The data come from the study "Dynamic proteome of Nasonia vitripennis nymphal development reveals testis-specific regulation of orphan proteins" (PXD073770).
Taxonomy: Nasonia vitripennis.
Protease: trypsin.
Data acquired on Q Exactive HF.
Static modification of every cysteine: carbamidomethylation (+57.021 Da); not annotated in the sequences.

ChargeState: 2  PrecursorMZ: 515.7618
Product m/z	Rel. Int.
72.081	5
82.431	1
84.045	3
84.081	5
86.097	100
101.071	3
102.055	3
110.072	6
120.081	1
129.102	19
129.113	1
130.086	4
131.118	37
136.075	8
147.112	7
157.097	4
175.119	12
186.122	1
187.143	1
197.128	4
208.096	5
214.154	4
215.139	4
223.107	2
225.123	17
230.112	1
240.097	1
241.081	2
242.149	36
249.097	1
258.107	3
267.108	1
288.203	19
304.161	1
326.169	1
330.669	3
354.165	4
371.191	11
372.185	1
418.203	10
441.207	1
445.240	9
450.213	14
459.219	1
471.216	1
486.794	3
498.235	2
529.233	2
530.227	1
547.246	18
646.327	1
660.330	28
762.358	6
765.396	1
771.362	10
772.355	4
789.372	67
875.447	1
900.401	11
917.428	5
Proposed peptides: {"LQEIENER": 0.99}
Mods: none
Theoretical neutral mass: 1029.5091 Da
Error: -0.0 ppm
Explained intensity: 68%
Bond coverage: 7 of 7
Source protein: Uncharacterized protein (A0A7M6UDT2)
Organism: Nasonia vitripennis
Observed mass: 1029.509 Da
Stretches of unproven order: none
Annotated peaks: {"175.119": "y1", "304.161": "y2", "418.203": "y3", "547.246": "y4", "660.330": "y5", "330.669": "y5²⁺", "789.372": "y6", "917.428": "y7", "459.219": "y7²⁺", "242.149": "b2", "371.191": "b3", "529.233": "y4-H2O", "771.362": "y6-H2O", "900.401": "y7-NH3", "450.213": "y7-H2O²⁺", "225.123": "b2-NH3", "354.165": "b3-NH3", "214.154": "a2", "230.112": "internal-QE-CO", "240.097": "internal-QE-H2O", "258.107": "internal-QE", "84.045": "imm(E-H2O)", "86.097": "imm(L/I)", "101.071": "imm(Q)", "102.055": "imm(E)", "129.113": "imm(R)"}